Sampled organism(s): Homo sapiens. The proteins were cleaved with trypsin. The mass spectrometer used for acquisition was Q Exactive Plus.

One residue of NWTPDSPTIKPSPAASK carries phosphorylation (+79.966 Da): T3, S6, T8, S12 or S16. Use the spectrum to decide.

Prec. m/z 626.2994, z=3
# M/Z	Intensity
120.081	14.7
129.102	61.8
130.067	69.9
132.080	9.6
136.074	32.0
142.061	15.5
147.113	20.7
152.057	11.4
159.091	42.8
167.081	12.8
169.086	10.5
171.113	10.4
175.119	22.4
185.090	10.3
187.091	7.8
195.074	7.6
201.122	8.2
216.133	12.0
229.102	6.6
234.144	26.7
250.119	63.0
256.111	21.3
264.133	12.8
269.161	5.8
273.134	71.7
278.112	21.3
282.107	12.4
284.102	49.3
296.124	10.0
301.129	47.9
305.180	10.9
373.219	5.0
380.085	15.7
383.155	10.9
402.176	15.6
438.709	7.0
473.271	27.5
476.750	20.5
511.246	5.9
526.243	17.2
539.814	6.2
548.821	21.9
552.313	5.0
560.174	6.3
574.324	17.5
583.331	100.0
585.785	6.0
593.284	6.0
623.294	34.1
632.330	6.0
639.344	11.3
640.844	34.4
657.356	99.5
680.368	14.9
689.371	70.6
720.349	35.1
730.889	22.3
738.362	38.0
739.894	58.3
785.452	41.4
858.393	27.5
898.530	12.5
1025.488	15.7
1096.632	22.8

The answer is S6, corresponding to NWTPDS[+79.9663]PTIKPSPAASK. Compatible with y11++ at 548.821 and y11 at 1096.632: S6. Not compatible: T8. b3 at 402.176 and y14++ at 738.362 will fit S6 but will not fit T3. It is S6, and not S12, that fits y7 at 657.356, y8 at 785.452 and y11 at 1096.632.

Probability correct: 99%
Ion assignments: y1-H2O at 129.102, y1 at 147.113, immonium W at 159.091, internal-PS-H2O at 167.081, internal-PS at 185.090, y2-H2O at 216.133, y2 at 234.144, a2 at 273.134, b2-NH3 at 284.102, b2 at 301.129, y3 at 305.180, internal-PDS[+79.9663] at 380.085, b3 at 402.176, y5 at 473.271, internal-PSPAAS at 511.246, y11-H2O++ at 539.814, y11++ at 548.821, y12-H3PO4++ at 583.331, y7-H2O at 639.344, y13-H3PO4++ at 640.844, y7 at 657.356, y14-H3PO4++ at 689.371, y14++ at 738.362, y15-H3PO4++ at 739.894, y8 at 785.452, y9 at 898.530, y11 at 1096.632